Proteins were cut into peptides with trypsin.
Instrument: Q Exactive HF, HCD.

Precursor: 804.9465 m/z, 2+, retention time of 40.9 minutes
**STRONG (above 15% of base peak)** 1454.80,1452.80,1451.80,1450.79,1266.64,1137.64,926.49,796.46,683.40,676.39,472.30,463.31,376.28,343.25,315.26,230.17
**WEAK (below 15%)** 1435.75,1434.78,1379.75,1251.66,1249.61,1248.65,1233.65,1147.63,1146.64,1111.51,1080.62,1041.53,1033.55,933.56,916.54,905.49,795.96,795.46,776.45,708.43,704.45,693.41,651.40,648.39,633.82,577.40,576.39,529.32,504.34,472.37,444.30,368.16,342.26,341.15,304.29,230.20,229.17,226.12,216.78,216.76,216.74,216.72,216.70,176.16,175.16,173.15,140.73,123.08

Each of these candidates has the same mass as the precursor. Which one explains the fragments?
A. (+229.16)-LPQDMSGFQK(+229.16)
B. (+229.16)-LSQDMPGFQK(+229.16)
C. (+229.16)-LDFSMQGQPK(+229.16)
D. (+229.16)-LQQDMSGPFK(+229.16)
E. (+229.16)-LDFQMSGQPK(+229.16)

(+229.16)-LPQDMSGFQK(+229.16), listed as A. Matched fragment ions of the b and y series: 11 for A, 7 for B, 4 for C, 4 for D and 4 for E.

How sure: 99%
Labelled peaks: {"tag ion": 230.17, "a1": 315.26, "int. PQD": 341.15, "b1": 343.25, "y1": 376.28, "y2": 504.34, "y9^2+": 633.82, "y3": 651.40, "b4": 683.40, "y4": 708.43, "y5": 795.46, "y6": 926.49, "y7": 1041.53, "y9-H2O": 1248.65, "y9-NH3": 1249.61, "y9": 1266.64}
Likely interfering peptide: (+229.16)-LEGFQTQISK(+229.16), charge 2, m/z 804.97; its peaks: y2 463.31, b2 472.30, b3 529.32, b4 676.39, b6 905.49, y6 933.56, y7 1080.62, y8 1137.64, b8 1146.64